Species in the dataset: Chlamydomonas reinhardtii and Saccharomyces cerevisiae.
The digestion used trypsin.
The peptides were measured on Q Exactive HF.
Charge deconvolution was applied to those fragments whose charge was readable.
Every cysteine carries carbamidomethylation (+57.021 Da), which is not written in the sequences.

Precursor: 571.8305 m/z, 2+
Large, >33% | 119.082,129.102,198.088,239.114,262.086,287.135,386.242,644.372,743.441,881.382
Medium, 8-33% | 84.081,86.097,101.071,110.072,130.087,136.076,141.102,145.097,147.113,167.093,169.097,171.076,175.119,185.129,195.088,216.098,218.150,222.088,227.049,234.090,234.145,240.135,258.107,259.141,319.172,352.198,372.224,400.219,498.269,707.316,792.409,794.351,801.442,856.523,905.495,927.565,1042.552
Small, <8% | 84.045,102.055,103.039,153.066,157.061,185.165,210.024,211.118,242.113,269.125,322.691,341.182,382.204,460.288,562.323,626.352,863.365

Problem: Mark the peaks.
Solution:
y1 +K: 147.113
y4 +QGK: 460.288
y6 +PS: 644.372
y6(2+): 322.691
y7 +V: 743.441
y7(2+): 372.224
y8 +I: 856.523
y9 +A: 927.565
b3 +GSA: 216.098
b4 +A: 287.135
b5 +I: 400.219
y1-H2O: 129.102
y1-NH3: 130.087
b3-H2O: 198.088
b4-H2O: 269.125
a4: 259.141
int PSQGK: 498.269
imm Q-NH3: 84.045
imm K-NH3: 84.081
imm L/I: 86.097
imm Q: 101.071

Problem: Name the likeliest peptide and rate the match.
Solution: GSAAIVPSQGKK
Match probability: 99%